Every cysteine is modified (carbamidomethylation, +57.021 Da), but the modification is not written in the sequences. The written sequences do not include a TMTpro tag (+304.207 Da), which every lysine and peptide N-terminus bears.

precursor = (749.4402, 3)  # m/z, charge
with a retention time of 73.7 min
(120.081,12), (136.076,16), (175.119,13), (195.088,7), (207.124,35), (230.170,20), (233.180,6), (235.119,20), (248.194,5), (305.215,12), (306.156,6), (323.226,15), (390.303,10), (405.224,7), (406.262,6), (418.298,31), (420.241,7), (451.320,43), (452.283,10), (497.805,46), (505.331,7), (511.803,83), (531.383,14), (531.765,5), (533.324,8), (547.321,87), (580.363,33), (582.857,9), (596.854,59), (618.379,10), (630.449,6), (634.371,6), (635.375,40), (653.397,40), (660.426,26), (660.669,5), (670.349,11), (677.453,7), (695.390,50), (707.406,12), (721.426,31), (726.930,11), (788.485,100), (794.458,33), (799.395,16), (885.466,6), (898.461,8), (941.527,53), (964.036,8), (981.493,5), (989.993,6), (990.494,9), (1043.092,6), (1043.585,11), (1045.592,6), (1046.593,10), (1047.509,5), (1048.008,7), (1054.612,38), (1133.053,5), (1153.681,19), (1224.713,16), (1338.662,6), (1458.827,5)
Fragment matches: b4 at 788.485; b7^2+ at 547.321; b6^2+ at 511.803; b8^2+ at 596.854; y5 at 941.527; y3 at 695.390; y1 at 451.320; b9^2+ at 653.397; y6 at 1054.612; internal PH-28 at 207.124; y4 at 794.458; y2 at 580.363; b1 at 418.298; b3 at 660.426; internal PH at 235.119; y7 at 1153.681; y8 at 1224.713; b2 at 531.383; whole tag at 305.215; imm. F at 120.081; b10^2+ at 726.930; a1 at 390.303; internal PHAV at 405.224; internal PHA at 306.156; y10 at 1458.827
Likeliest peptide: ILEQPHAVLFVDEK 99%
PTMs: only the fixed ones
Precursor mass error: +0.9 ppm
Explained intensity: 67%
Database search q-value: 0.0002
Protein: Ubiquitin carboxyl-terminal hydrolase CYLD (Cyld, Q80TQ2)
Species: Mus musculus

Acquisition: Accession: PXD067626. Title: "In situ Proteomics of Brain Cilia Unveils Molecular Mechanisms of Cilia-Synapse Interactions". Source organism: Mus musculus. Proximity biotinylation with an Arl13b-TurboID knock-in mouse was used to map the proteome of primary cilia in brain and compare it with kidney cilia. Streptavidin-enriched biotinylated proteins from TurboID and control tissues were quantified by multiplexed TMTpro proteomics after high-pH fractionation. Sample details: extract: streptavidin-enriched biotinylated proteins; fraction: fraction 6. The proteins underwent trypsin digestion. Method used for fragmentation: HCD.